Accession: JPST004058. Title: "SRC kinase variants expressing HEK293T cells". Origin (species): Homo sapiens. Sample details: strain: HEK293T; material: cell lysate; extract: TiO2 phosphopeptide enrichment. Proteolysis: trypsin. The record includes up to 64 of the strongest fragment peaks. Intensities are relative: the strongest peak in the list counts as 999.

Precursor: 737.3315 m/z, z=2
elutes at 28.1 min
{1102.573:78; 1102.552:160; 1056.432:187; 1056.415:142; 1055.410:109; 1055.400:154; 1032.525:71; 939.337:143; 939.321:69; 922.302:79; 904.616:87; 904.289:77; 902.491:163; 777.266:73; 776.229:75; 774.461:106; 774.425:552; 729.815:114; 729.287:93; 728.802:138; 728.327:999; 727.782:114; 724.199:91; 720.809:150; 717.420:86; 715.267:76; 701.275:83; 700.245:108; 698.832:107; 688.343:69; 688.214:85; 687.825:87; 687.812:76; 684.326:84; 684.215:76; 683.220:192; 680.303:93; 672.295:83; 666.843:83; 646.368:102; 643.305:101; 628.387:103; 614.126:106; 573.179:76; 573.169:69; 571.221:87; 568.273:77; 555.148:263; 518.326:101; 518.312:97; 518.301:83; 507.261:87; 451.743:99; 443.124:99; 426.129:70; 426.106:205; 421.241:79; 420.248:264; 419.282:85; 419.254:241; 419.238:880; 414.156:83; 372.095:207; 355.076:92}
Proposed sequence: QY(ph)AEQGAQVPFR
Reliability: firm, 99%
Modifications: phosphorylation on Y2
Theoretical neutral mass: 1472.6449 Da
Intensity explained: 50%
Bonds covered: 6 of 11
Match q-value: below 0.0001
From protein: Retinoic acid-induced protein 1 (RAI1, Q7Z5J4)
Location: 156-167
Protein's organism: Homo sapiens
Residues whose order the peaks leave open: Q1-Y2, A3-E4, G6-A7, P10-R12
Peak annotations: 419.238 = y3 +PFR; 518.312 = y4 +V; 646.368 = y5 +Q; 774.425 = y7 +GA; 902.491 = y8 +Q; 451.743 = y8²⁺; 1102.573 = y10 +AE; 372.095 = b2 +QY(ph); 700.245 = b5 +AEQ; 1055.410 = b9; 507.261 = y9-H2O²⁺; 426.106 = b3-NH3; 555.148 = b4-NH3; 683.220 = b5-NH3; 939.321 = b8-NH3; 688.343 = prec-H3PO4²⁺; 728.327 = prec-H2O²⁺; 728.802 = prec-NH3²⁺; 1056.415 = b9 iso1